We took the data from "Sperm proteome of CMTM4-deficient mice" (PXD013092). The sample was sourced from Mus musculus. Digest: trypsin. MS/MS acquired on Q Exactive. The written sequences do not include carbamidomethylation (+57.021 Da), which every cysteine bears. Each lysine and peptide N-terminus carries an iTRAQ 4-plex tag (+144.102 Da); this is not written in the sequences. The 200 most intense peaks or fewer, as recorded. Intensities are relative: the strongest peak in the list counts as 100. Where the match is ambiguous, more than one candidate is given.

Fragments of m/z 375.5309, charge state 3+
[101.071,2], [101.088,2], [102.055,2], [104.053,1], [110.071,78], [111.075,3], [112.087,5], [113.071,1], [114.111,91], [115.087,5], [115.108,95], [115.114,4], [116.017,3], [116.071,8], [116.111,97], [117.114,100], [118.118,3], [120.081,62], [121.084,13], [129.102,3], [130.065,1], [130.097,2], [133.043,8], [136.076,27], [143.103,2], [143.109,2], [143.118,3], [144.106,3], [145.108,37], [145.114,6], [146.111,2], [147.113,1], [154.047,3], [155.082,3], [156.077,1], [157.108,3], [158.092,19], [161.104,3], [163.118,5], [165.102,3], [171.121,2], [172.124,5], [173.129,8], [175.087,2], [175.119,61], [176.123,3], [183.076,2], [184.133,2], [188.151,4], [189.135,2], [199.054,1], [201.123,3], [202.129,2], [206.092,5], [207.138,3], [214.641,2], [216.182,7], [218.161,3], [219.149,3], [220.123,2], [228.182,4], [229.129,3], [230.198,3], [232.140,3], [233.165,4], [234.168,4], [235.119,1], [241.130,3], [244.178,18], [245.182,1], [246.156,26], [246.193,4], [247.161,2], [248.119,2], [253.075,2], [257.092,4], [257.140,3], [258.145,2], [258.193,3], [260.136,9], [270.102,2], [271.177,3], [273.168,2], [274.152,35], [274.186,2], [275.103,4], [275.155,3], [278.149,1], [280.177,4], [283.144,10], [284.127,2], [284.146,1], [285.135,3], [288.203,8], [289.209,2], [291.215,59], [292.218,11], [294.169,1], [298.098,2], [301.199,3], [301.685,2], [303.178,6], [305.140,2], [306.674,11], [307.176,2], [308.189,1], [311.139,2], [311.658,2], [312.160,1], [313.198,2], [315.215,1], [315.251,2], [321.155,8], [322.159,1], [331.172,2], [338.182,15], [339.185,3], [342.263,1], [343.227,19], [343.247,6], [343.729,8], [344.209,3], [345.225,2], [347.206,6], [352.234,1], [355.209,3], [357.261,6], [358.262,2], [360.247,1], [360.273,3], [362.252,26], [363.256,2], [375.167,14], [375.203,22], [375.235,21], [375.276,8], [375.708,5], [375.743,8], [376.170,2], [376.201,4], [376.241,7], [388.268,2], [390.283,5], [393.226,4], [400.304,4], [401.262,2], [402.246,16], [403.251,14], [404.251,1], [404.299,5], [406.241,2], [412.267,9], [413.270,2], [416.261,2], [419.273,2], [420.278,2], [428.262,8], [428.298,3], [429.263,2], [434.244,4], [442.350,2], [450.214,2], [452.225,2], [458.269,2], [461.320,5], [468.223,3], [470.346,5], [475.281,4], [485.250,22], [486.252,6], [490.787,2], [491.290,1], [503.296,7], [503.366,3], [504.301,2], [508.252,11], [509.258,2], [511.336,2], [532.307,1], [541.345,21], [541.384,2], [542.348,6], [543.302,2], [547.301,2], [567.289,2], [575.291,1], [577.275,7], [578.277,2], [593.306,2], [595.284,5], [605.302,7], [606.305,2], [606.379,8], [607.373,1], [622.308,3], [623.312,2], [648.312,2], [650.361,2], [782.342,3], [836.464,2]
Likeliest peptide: VVCHFYR
Estimated probability: 0.99
Elemental formula: C49[13C]3H77N14[15N]O11S | Mass error: -0.9 ppm | Intensity explained: 51% | Bonds covered: 6 of 6 | Source protein: Thioredoxin domain-containing protein 9 (Txndc9, Q9CQ79) | Protein positions: 92-98 | Species: Mus musculus | Measured neutral mass: 1123.571 Da | Order not fixed by the main ion series: none
Matched peaks:
- y1, 175.119
- y2, 338.182
- y3, 485.250
- y4, 622.308
- y4++, 311.658
- y5, 782.342
- b1, 244.178
- b2, 343.247
- y1-H2O, 157.108
- y1-NH3, 158.092
- y2-NH3, 321.155
- y3-NH3, 468.223
- a1, 216.182
- a2, 315.251
- a3, 475.281
- imm H, 110.071
- imm R-NH3, 112.087
- imm F, 120.081
- imm C(cam), 133.043
- imm Y, 136.076
- cleaved tag, 145.108
- tag reporter, 114.111
- tag reporter, 115.108
- tag reporter, 115.114
- tag reporter, 116.111
- tag reporter, 117.114
- imm H iso1, 111.075
- tag reporter iso1, 118.118
- imm F iso1, 121.084
- cleaved tag iso1, 146.111
- y1 iso1, 176.123
- b1 iso1, 245.182
- y4++ iso1, 312.160
- y2-NH3 iso1, 322.159
- y2 iso1, 339.185
- y3 iso1, 486.252
- y4 iso1, 623.312